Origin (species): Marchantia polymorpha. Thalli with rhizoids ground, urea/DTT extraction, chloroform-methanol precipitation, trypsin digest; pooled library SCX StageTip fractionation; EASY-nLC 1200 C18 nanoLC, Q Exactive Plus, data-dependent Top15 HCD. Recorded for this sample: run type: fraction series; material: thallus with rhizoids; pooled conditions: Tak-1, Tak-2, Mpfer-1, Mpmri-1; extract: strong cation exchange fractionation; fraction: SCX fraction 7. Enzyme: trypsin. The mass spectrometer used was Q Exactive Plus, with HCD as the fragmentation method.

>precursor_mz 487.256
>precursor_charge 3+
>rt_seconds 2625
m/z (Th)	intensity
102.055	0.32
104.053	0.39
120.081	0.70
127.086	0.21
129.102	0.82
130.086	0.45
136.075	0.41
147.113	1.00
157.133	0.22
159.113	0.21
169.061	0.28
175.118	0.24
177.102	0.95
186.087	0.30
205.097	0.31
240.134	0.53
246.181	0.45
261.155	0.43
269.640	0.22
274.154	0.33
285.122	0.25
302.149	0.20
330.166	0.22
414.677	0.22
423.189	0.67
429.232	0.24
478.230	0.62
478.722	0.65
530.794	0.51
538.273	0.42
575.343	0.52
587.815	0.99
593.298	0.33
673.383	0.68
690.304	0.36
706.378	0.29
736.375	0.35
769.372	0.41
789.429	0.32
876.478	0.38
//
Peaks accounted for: 147.113 y1 | 246.181 y2 | 575.343 y5 | 706.378 y6 | 530.794 y9^2+ | 587.815 y10^2+ | 129.102 y1-H2O | 130.086 y1-NH3 | 169.061 b2-H2O | 538.273 b5-H2O | 269.640 b5-H2O^2+ | 736.375 b7-H2O | 102.055 a1 | 330.166 int(TEV) | 429.232 int(TEVV) | 104.053 imm. M
Peptide candidates:
  EGVNRPTMTEVVK - confident
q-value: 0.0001 | Observed mass: 1458.746 Da | Residues the ladder does not order: E1-V3, R5-T7, T9-V11